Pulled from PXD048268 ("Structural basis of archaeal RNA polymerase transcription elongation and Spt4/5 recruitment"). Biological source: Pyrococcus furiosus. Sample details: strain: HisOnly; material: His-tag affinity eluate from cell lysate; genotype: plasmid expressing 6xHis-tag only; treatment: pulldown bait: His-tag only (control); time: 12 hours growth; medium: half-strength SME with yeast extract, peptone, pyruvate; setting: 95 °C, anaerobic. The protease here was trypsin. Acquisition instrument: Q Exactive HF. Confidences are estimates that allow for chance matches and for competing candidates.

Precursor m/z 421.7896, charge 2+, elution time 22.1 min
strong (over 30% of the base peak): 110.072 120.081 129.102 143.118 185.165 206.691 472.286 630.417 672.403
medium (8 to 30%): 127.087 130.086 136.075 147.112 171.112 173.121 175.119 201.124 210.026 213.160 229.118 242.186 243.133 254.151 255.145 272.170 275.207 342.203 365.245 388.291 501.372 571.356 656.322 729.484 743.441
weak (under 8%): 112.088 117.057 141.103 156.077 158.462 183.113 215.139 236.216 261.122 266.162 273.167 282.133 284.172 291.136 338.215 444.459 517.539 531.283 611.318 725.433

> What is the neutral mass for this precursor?
The expression (m/z − 1.00728) × 2 evaluates to 841.565 Da.

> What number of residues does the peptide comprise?
Peptide length = 7 residues.

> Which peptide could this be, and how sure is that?
* IVEILKK: 98%

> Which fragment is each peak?
y1-H2O (129.102), y1-NH3 (130.086), y1 (147.112), a2 (185.165), b2 (213.160), y2 (275.207), b3 (342.203), y6++ (365.245), y3 (388.291), y4 (501.372), y5 (630.417), y6 (729.484)

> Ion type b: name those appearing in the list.
b2 and b3.

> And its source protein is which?
Phosphoglycerate dehydrogenase (PF1394, Q8U135), residues 298 to 304 (not unique: other genes encoding it, 1).

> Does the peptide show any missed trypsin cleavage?
1, located after K6.